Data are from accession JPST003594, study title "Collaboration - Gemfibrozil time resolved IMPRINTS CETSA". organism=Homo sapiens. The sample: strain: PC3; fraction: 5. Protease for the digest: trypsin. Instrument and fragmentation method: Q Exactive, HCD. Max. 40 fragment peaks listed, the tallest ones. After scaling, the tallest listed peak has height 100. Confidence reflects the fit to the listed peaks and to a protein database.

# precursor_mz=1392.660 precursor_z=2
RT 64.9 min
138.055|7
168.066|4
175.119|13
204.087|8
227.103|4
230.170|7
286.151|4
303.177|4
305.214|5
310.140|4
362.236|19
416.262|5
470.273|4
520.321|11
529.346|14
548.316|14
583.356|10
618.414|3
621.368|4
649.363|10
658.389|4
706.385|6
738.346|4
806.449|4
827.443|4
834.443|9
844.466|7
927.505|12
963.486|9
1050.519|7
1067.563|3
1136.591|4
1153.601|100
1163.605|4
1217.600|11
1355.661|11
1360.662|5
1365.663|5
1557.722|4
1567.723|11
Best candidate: [TMTpro]-GWTGQESLSDSDPEM[Oxidation]WELLQR, probability 99%
Formula: C114[13C]7H183N29[15N]2O42S
Theoretical neutral mass: 2783.3033 Da
Matched intensity: 85%
Bond coverage: 16 of 20
Protein: Serine hydroxymethyltransferase, mitochondrial (SHMT2, P34897)
Location: 42-62
Measured neutral mass: 2783.305 Da
Labelled peaks: 175.119 y1 | 303.177 y2 | 416.262 y3 | 529.346 y4 | 658.389 y5 | 844.466 y6 | 1217.600 y9 | 362.236 b1 | 548.316 b2 | 649.363 b3 | 706.385 b4 | 834.443 b5 | 963.486 b6 | 1050.519 b7 | 1163.605 b8 | 1365.663 b10 | 1567.723 b12 | 286.151 y2-NH3 | 827.443 y6-NH3 | 927.505 y7-CH4SO | 1153.601 y9-CH4SO | 1355.661 y11-CH4SO | 1557.722 y13-CH4SO | 520.321 a2 | 621.368 a3 | 806.449 a5 | 1360.662 p-CH4SO 2+ | 227.103 int PE | 305.214 tag ion